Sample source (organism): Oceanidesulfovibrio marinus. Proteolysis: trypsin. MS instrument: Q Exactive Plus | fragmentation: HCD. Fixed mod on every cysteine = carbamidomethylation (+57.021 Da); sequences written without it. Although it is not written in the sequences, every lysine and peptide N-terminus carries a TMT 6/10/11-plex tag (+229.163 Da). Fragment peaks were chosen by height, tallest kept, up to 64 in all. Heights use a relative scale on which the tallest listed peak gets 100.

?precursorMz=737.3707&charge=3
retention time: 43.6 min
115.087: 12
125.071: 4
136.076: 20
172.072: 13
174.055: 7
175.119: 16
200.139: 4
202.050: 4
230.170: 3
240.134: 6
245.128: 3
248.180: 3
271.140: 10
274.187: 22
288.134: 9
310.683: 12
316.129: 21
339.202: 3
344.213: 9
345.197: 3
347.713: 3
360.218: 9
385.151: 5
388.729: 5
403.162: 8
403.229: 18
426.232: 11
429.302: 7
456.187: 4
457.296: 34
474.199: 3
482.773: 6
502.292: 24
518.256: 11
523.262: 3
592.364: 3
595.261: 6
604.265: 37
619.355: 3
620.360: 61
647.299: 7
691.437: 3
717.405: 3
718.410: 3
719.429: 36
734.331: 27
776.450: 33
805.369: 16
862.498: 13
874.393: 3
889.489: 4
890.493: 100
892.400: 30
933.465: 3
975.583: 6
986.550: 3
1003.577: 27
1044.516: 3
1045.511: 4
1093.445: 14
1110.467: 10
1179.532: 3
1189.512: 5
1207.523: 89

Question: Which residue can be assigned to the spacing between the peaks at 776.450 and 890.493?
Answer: The residue matching the gap of 114.043 is asparagine (N), residue mass 114.043.

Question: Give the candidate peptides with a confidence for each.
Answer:
1. NIYVGNLPW[Dioxidation]SASEDEVR (0.90)

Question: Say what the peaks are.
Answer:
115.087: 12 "unassigned"
125.071: 4 "unassigned"
136.076: 20 "Imm-Y"
172.072: 13 "internal GN"
174.055: 7 "unassigned"
175.119: 16 "y1+"
200.139: 4 "unassigned"
202.050: 4 "unassigned"
230.170: 3 "intact tag"
240.134: 6 "unassigned"
245.128: 3 "unassigned"
248.180: 3 "unassigned"
271.140: 10 "internal VGN"
274.187: 22 "y2+"
288.134: 9 "internal PW[Dioxidation]-CO"
310.683: 12 "unassigned"
316.129: 21 "internal PW[Dioxidation]"
339.202: 3 "unassigned"
344.213: 9 "b1+"
345.197: 3 "unassigned"
347.713: 3 "unassigned"
360.218: 9 "unassigned"
385.151: 5 "internal PW[Dioxidation]S-H2O"
388.729: 5 "unassigned"
403.162: 8 "internal PW[Dioxidation]S"
403.229: 18 "y3+"
426.232: 11 "unassigned"
429.302: 7 "a2+"
456.187: 4 "unassigned"
457.296: 34 "b2+"
474.199: 3 "internal PW[Dioxidation]SA"
482.773: 6 "unassigned"
502.292: 24 "unassigned"
518.256: 11 "y4+"
523.262: 3 "unassigned"
592.364: 3 "a3+"
595.261: 6 "y10-H2O++"
604.265: 37 "y10++"
619.355: 3 "unassigned"
620.360: 61 "b3+"
647.299: 7 "y5+"
691.437: 3 "a4+"
717.405: 3 "unassigned"
718.410: 3 "unassigned"
719.429: 36 "b4+"
734.331: 27 "y6+"
776.450: 33 "b5+"
805.369: 16 "y7+"
862.498: 13 "a6+"
874.393: 3 "y8-H2O+"
889.489: 4 "unassigned"
890.493: 100 "b6+"
892.400: 30 "y8+"
933.465: 3 "unassigned"
975.583: 6 "a7+"
986.550: 3 "b7-NH3+"
1003.577: 27 "b7+"
1044.516: 3 "unassigned"
1045.511: 4 "unassigned"
1093.445: 14 "y9-NH3+"
1110.467: 10 "y9+"
1179.532: 3 "unassigned"
1189.512: 5 "y10-H2O+"
1207.523: 89 "y10+"

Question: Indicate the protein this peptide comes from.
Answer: RNA-binding protein (DQK91_13565, A0A6P1ZFQ6), residues 4 to 20.

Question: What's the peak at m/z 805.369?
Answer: The ion at m/z 805.369 is y7+, corresponding to the last 7 residues (ASEDEVR), charge 1+.